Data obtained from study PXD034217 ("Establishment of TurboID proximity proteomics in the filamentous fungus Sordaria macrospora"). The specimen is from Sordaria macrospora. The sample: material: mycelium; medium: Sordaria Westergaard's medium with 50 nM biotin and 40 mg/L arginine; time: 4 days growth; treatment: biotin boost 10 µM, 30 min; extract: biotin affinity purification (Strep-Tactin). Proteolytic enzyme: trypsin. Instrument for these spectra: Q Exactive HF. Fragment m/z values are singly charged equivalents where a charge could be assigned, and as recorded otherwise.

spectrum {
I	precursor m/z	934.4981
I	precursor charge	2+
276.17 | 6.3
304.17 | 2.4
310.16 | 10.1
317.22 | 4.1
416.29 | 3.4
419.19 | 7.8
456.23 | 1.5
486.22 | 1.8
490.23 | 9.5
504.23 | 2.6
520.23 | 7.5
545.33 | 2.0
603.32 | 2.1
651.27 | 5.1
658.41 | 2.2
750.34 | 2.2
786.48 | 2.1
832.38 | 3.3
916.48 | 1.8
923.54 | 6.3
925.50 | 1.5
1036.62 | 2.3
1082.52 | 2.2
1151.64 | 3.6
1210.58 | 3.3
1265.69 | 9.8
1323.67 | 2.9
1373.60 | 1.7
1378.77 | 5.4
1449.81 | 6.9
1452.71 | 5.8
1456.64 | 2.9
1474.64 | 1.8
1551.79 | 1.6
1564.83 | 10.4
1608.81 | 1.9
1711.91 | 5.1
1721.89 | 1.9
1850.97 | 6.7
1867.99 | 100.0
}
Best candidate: (+57.02)-VFDALNDIHQLEVGIK
Estimated probability: 0.85
PTMs: carbamidomethylation on the N-terminus | Formula: C84H134N22O26 | Explained intensity: 83% | Bond coverage: 15 of 15 | Protein match: Pyruvate carboxylase (SMACR_05967, A0A8S8ZUM7) | Protein positions: 649-664 | Stretches of unproven order: none
Peak labels: 276.17: a2+ | 304.17: b2+ | 317.22: y3+ | 416.29: y4+ | 419.19: b3+ | 490.23: b4+ | 545.33: y5+ | 603.32: b5+ | 658.41: y6+ | 786.48: y7+ | 832.38: b7+ | 923.54: y8+ | 925.50: precursor-H2O++ | 1036.62: y9+ | 1082.52: b9+ | 1151.64: y10+ | 1210.58: b10+ | 1265.69: y11+ | 1323.67: b11+ | 1378.77: y12+ | 1449.81: y13+ | 1452.71: b12+ | 1551.79: b13+ | 1564.83: y14+ | 1608.81: b14+ | 1711.91: y15+ | 1721.89: b15+ | 1867.99: precursor+